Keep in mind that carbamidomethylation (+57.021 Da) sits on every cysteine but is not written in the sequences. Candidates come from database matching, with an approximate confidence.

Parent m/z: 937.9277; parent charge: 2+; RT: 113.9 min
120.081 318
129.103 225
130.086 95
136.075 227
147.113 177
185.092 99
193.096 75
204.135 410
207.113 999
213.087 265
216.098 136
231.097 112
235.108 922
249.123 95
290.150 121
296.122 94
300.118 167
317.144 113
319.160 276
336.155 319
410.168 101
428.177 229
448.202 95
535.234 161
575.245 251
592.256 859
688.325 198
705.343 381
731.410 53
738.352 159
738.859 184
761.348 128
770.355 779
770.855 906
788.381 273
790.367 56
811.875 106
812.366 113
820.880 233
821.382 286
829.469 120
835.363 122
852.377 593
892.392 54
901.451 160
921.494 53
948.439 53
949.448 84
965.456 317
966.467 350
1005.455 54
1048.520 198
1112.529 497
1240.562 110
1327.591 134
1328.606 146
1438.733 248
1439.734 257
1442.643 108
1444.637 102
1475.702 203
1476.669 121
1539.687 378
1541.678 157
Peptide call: SFTPDSQFIM(ox)IGSEDGK
Confidence: 0.99
Modified residues: oxidation on M10; Molecular formula: C81H123N19O30S; Monoisotopic mass: 1873.8404 Da; Explained intensity: 82%; Bonds covered: 13 of 16; Taxon: Homo sapiens; Order not shown by the fragments: S1-F2, D5-Q7
Assignments:
120.081 318 immonium F
129.103 225 y1-18
130.086 95 y1-17
136.075 227 unassigned
147.113 177 y1
185.092 99 internal PD-28
193.096 75 unassigned
204.135 410 y2
207.113 999 a2
213.087 265 internal PD
216.098 136 internal SQ
231.097 112 unassigned
235.108 922 b2
249.123 95 internal FT
290.150 121 unassigned
296.122 94 unassigned
300.118 167 internal PDS
317.144 113 unassigned
319.160 276 y3
336.155 319 b3
410.168 101 unassigned
428.177 229 internal PDSQ
448.202 95 y4
535.234 161 y5
575.245 251 internal PDSQF
592.256 859 y6
688.325 198 y7-17
705.343 381 y7
731.410 53 unassigned
738.352 159 y14-64^2+
738.859 184 y14-64^2+ isotope
761.348 128 y14-18^2+
770.355 779 y14^2+
770.855 906 y14^2+ isotope
788.381 273 y8-64
790.367 56 unassigned
811.875 106 y15-18^2+
812.366 113 y15-17^2+
820.880 233 y15^2+
821.382 286 y15^2+ isotope
829.469 120 unassigned
835.363 122 y8-17
852.377 593 y8
892.392 54 b8-18
901.451 160 unassigned
921.494 53 unassigned
948.439 53 y9-17
949.448 84 unassigned
965.456 317 y9
966.467 350 y9 isotope
1005.455 54 b9-18
1048.520 198 unassigned
1112.529 497 y10
1240.562 110 unassigned
1327.591 134 unassigned
1328.606 146 unassigned
1438.733 248 unassigned
1439.734 257 unassigned
1442.643 108 y13
1444.637 102 unassigned
1475.702 203 y14-64
1476.669 121 unassigned
1539.687 378 y14
1541.678 157 unassigned

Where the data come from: The sample is from Homo sapiens. The sample: method: Q Exactive, LC-MS/MS. These are HCD spectra.